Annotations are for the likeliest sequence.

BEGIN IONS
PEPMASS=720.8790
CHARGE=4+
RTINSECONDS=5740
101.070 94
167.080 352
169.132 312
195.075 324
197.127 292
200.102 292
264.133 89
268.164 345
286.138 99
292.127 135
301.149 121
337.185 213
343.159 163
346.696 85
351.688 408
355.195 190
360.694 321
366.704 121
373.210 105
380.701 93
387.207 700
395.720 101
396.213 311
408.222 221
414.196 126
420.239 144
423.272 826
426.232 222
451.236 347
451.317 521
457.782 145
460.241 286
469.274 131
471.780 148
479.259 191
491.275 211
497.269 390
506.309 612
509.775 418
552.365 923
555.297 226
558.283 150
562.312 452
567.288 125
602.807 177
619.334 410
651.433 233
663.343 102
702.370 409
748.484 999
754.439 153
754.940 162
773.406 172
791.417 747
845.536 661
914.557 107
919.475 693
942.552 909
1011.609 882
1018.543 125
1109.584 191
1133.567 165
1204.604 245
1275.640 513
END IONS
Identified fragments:
451.317: y1 +K[TMTpro]
552.365: y2 +T
651.433: y3 +V
748.484: y4 +P
845.536: y5 +P
423.272: y5^2
1109.584: y7 +PS[Phospho]
555.297: y7^2
420.239: b1 +[TMTpro]-D
491.275: b2 +A
562.312: b3 +A
619.334: b4 +G
791.417: b6 +TA
919.475: b7 +Q
1018.543: b8 +V
1133.567: b9 +D
1204.604: b10 +A
1275.640: b11 +A
914.557: y6-H3PO4
457.782: y6-H3PO4^2
1011.609: y7-H3PO4
506.309: y7-H3PO4^2
754.439: y13-H3PO4^2
702.370: b5-H2O
773.406: b6-H2O
169.132: internal PV-CO
197.127: internal PV
200.102: internal AQ
268.164: internal APV
286.138: internal VDA
301.149: internal TAQ
343.159: internal QVD
355.195: internal PVAS
414.196: internal AQVD
426.232: internal PVASA
497.269: internal PVASAA
101.070: imm(Q)
754.940: y13-H3PO4^2 M+1
Match: [TMTpro]-DAAGTAQVDAAPVASAAPS[Phospho]PPVTK[TMTpro]
ID confidence: confident
Mods: a TMTpro tag on the N-terminus, phosphorylation on S19 and a TMTpro tag on K24 | Elemental formula: C110[13C]14H205N28[15N]4O43P | Calculated monoisotopic mass: 2879.4927 Da | Error: -2.0 ppm | Cleavages seen: 16 of 23 | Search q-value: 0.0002 | Observed mass: 2879.487 Da | Order not shown by the fragments: T5-A6, P12-A17, P18-S19

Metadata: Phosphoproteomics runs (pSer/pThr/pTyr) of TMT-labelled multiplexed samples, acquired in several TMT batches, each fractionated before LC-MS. Sample details: fraction: 5. Proteolytic enzyme: trypsin. Fragmentation was done with HCD.